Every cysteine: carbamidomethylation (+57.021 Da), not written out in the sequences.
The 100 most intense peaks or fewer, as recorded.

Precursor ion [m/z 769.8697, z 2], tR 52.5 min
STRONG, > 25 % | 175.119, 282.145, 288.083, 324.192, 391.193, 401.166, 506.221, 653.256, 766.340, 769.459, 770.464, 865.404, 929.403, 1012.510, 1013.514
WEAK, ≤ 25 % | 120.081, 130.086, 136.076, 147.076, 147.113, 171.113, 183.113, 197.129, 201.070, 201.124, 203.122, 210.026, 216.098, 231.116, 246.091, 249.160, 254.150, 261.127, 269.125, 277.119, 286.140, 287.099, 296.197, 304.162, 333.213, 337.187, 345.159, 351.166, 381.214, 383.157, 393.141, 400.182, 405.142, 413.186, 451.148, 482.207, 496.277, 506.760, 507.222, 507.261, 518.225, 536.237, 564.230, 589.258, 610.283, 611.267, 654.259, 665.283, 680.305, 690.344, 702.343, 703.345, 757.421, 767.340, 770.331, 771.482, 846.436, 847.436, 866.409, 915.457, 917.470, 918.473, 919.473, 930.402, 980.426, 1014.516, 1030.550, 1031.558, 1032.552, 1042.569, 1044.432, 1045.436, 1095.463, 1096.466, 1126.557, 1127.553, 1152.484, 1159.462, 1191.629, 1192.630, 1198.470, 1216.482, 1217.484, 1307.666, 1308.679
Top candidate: (pyro)-QAVMNPGNTFYSVK
Estimated confidence: very strong, 99%
Other possibilities: none
Modified residues: cyclisation to pyroglutamate on the N-terminus
Calculated mass: 1537.7235 Da
Mass error: +0.9 ppm
Explained intensity: 20%
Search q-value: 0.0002
From protein: Chaperone protein DnaK2 (dnaK2, P22358)
Residues: 57-70
Measured neutral mass: 1537.725 Da
Order taken from the database: Q1-V3, G7-F10, S12-V13
Peak assignments: 147.113 y1+ +K | 333.213 y3+ +SV | 496.277 y4+ +Y | 915.457 y8+ | 1012.510 y9+ +P | 506.760 y9++ | 1126.557 y10+ +N | 282.145 b3+ +(pyro)-QAV | 413.186 b4+ +M | 130.086 y1-NH3+ | 254.150 a3+ | 120.081 imm(F) | 136.076 imm(Y) | 507.261 y9++ isotope | 1013.514 y9+ isotope | 1014.516 y9+ 2nd isotope | 1127.553 y10+ isotope
Probable co-eluting peptide: VMFELAGVSEEVAR/2 at m/z 768.89, with 175.119 y1+ | 231.116 b2+ | 690.344 y6+ | 846.436 y8+ | 847.436 b8+ | 917.470 y9+ | 1030.550 y10+

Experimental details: The origin of the sample is Synechocystis sp. PCC 6803 substr. GT-I. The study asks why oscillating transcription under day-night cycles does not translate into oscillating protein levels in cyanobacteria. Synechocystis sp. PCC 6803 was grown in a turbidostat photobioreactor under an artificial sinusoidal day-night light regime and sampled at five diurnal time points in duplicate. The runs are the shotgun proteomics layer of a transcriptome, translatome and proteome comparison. The protease here was trypsin. The spectra come from Q Exactive HF, and fragmentation was by HCD.